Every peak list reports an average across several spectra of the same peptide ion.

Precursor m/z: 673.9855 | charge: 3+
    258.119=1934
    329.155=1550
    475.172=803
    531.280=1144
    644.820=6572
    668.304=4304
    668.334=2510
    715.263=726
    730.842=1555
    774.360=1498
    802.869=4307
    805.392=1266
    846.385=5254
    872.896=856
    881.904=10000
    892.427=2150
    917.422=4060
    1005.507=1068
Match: WAASGSGDPWLSHHGDLAR - near certain, 99%
Formula: C89H126N28O27
Intensity explained: 97%
Bond coverage: 12 of 18
Stretches of unproven order: G7-D8, P9-W10, G15-R19
Fragment ions: {"258.12": "b2", "329.16": "b3", "531.28": "y5", "644.82": "y11^2+", "668.30": "precursor-NH3^3+", "668.33": "y6", "730.84": "y13^2+", "774.36": "y14^2+", "802.87": "y15^2+", "805.39": "y7", "846.39": "y16^2+", "872.90": "y17-H2O^2+", "881.90": "y17^2+", "892.43": "y8", "917.42": "y18^2+", "1005.51": "y9"}

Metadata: Sample origin: Zea mays. Fragmentation was done with CID.